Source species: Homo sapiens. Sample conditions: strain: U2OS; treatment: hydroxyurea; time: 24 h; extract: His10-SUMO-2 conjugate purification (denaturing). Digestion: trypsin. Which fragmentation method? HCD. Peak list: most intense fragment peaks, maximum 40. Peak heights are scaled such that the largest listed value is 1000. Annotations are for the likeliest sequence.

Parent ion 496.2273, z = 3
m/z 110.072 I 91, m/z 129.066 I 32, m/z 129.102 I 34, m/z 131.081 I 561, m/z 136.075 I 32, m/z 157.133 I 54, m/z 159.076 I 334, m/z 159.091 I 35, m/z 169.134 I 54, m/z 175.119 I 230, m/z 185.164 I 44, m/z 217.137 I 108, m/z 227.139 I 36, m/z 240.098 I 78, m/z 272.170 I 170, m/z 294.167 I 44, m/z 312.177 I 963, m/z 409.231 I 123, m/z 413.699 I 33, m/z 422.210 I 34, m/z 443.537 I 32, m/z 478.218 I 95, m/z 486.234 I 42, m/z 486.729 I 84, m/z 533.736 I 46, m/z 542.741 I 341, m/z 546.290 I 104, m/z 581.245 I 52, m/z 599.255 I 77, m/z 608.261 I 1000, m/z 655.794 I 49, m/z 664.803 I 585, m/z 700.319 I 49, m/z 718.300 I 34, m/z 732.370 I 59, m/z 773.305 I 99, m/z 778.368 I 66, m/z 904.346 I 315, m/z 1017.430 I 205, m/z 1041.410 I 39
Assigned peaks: {"608.26": "y9^2", "312.18": "y2", "664.80": "y10^2", "131.08": "a2", "542.74": "y8^2", "159.08": "b2", "175.12": "y1", "478.22": "y7^2", "110.07": "Imm-H", "599.26": "y9-H2O^2", "700.32": "y11^2", "655.79": "y10-H2O^2", "533.74": "y8-H2O^2", "294.17": "y2-H2O", "413.70": "y6^2", "443.54": "y10^3"}
Call: SAIMEENERDHR
Assignment confidence: 99%
Modifications: none; Molecular formula: C58H95N21O23S; Cleavages seen: 8 of 11; Protein match: Zinc finger and BTB domain-containing protein 1 (ZBTB1, Q9Y2K1); Residues: 564-575; Organism: Homo sapiens; Measured neutral mass: 1485.660 Da; Order not fixed by the main ion series: N7-D10